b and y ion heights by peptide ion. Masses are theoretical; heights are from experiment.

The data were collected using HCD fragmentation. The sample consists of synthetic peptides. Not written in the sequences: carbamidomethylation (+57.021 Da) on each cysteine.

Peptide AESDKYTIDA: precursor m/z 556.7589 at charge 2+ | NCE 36
201.0870 ... 0.84 (b2)
205.0819 ... 1.00 (y2)
288.1190 ... 0.06 (b3)
318.1660 ... 0.04 (y3)
403.1460 ... 0.10 (b4)
419.2137 ... 0.01 (y4)
531.2409 ... 0.11 (b5)
582.2770 ... 0.02 (y5)
694.3043 ... 0.22 (b6)
710.3719 ... 0.04 (y6)
795.3519 ... 0.39 (b7)
825.3989 ... 0.04 (y7)
908.4360 ... 0.05 (b8)
912.4309 ... 0.15 (y8)
1023.4630 ... 0.05 (b9)
1041.4735 ... 0.02 (y9)

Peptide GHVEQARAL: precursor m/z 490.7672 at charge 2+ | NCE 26
132.1019 ... 0.01 (y1)
195.0876 ... 0.90 (b2)
203.1390 ... 0.01 (y2)
294.1561 ... 0.34 (b3)
359.2401 ... 0.03 (y3)
389.7014 ... 0.07 (b7++)
393.7271 ... 0.01 (y7++)
423.1987 ... 0.09 (b4)
425.2199 ... 0.08 (b8++)
430.2773 ... 0.08 (y4)
462.2565 ... 0.15 (y8++)
551.2573 ... 0.04 (b5)
558.3358 ... 0.16 (y5)
622.2944 ... 0.02 (b6)
687.3784 ... 0.71 (y6)
778.3954 ... 0.01 (b7)
786.4468 ... 1.00 (y7)
849.4326 ... 0.01 (b8)

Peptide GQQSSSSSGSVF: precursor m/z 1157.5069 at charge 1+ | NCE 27
186.0873 ... 0.22 (b2)
265.1547 ... 0.07 (y2)
314.1459 ... 0.43 (b3)
401.1779 ... 0.49 (b4)
409.2082 ... 0.05 (y4)
488.2100 ... 0.36 (b5)
496.2402 ... 0.14 (y5)
575.2420 ... 0.50 (b6)
583.2722 ... 0.32 (y6)
662.2740 ... 0.50 (b7)
670.3043 ... 0.44 (y7)
749.3060 ... 0.45 (b8)
757.3363 ... 0.43 (y8)
806.3275 ... 0.37 (b9)
844.3683 ... 0.37 (y9)
893.3596 ... 0.66 (b10)
972.4269 ... 0.49 (y10)
992.4279 ... 1.00 (b11)

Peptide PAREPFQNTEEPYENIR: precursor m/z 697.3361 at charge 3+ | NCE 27
169.0972 ... 0.03 (b2)
175.1190 ... 0.04 (y1)
288.2030 ... 0.03 (y2)
325.1983 ... 0.05 (b3)
347.6796 ... 0.02 (y5++)
349.6847 ... 0.05 (b6++)
396.2060 ... 0.50 (y6++)
402.2459 ... 0.06 (y3)
413.7140 ... 0.21 (b7++)
454.2408 ... 0.07 (b4)
470.7354 ... 0.17 (b8++)
521.2593 ... 0.22 (b9++)
531.2885 ... 0.07 (y4)
551.2936 ... 0.02 (b5)
585.7805 ... 0.24 (b10++)
632.7938 ... 0.03 (y10++)
650.3018 ... 0.37 (b11++)
694.3519 ... 0.12 (y5)
698.8282 ... 0.02 (b12++)
791.4046 ... 1.00 (y6)
826.4206 ... 0.18 (b7)
920.4472 ... 0.35 (y7)
940.4636 ... 0.12 (b8)
1041.5112 ... 0.03 (b9)
1049.4899 ... 0.23 (y8)
1150.5375 ... 0.10 (y9)
1170.5538 ... 0.07 (b10)
1264.5804 ... 0.07 (y10)
1299.5964 ... 0.13 (b11)

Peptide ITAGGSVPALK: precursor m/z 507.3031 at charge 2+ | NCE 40
147.1128 ... 0.26 (y1)
215.1390 ... 0.24 (b2)
260.1969 ... 0.18 (y2)
331.2340 ... 0.05 (y3)
428.2867 ... 1.00 (y4)
527.3552 ... 0.04 (y5)
614.3872 ... 0.02 (y6)
671.4086 ... 0.05 (y7)
728.4301 ... 0.21 (y8)
754.4094 ... 0.05 (b9)
799.4672 ... 0.15 (y9)
900.5149 ... 0.08 (y10)